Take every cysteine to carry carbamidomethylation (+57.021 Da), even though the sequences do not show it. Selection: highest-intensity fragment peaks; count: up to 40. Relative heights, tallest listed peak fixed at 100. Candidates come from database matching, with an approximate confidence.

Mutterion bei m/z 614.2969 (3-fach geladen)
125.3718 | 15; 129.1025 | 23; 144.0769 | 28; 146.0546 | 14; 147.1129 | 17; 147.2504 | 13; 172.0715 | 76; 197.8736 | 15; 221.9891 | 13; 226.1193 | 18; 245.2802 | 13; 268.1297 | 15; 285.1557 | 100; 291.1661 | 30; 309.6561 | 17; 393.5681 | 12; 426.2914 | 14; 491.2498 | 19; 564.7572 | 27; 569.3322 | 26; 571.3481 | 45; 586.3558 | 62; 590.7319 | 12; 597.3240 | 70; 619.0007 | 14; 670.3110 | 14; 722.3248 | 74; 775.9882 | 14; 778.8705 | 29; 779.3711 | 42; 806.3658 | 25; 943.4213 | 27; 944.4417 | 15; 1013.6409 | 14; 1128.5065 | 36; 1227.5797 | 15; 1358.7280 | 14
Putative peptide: NGLISEVGQHSNNAEGSK
Reliability: 99%
Modifications: none | Molecular formula: C74H121N25O30 | Monoisotopic mass: 1839.8711 Da | Error: -1.2 ppm | Explained intensity: 57% | Source protein: protein-serine/threonine phosphatase (LOC113505975, A0A7E5WWV2) | Precursor neutral mass: 1839.869 Da | Residues the ladder does not order: N1-G2, S5-E6, G8-Q9, S11-N13, A14-E15, G16-S17
Fragment matches: 129.1025 y1-H2O, 144.0769 a2, 147.1129 y1, 172.0715 b2, 268.1297 b3-NH3, 285.1557 b3, 291.1661 y3, 491.2498 y5, 564.7572 y11++, 722.3248 y14++, 778.8705 y15++, 779.3711 y15++ isotope, 806.3658 y8, 943.4213 y9, 1128.5065 y11, 1227.5797 y12

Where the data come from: The sample material stems from Trichoplusia ni. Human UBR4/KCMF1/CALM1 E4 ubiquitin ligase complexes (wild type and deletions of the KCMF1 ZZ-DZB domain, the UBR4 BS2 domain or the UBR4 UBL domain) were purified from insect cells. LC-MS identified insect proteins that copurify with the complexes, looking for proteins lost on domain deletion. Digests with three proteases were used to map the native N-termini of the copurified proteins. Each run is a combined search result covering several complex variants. Sample conditions: strain: High Five cells; material: purified recombinant human UBR4/KCMF1/CALM1 complex with copurified insect proteins; extract: HisTrap affinity and size-exclusion purification. The sample was digested using trypsin. Instrument: Orbitrap Exploris 480, HCD.